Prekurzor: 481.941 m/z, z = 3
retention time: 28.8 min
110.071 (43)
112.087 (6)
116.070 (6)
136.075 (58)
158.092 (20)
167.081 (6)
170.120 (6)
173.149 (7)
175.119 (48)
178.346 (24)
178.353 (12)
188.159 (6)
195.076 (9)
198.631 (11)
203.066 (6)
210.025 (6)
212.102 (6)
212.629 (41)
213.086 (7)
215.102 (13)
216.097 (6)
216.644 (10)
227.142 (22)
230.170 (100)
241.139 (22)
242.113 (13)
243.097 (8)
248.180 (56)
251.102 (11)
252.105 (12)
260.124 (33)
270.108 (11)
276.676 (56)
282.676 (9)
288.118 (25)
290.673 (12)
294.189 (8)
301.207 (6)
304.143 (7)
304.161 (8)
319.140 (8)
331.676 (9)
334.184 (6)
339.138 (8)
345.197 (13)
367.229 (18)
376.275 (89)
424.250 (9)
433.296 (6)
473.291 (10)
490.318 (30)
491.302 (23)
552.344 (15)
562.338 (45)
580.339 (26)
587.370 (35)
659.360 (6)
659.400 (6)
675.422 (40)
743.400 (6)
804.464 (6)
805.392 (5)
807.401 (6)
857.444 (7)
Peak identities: 376.275: y1 +K(+229.16) | 490.318: y2 +N | 587.370: y3 +P | 294.189: y3++ | 424.250: b1 +(+229.16)-H(+57.02) | 212.629: b1++ | 241.139: b2++ +G | 580.339: b3 +V | 290.673: b3++ | 743.400: b4 +Y | 857.444: b5 +N | 473.291: y2-NH3 | 552.344: a3 | 110.071: imm. H | 136.075: imm. Y | 230.170: cleaved tag
Match: (+229.16)-H(+57.02)GVYNPNK(+229.16) - 0.60; else something unlisted - 0.40
Precursor neutral mass: 1442.801 Da

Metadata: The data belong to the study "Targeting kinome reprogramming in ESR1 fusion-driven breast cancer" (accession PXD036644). Species listed for the study: Homo sapiens and Mus musculus. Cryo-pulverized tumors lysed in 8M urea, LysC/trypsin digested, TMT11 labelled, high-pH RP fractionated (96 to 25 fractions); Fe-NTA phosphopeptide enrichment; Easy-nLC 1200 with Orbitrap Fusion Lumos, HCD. Experimental condition: material: patient-derived xenograft tumor; clinical group: ER-positive breast cancer; fraction: 04. The peptides result from digestion with trypsin. Which fragmentation method? HCD.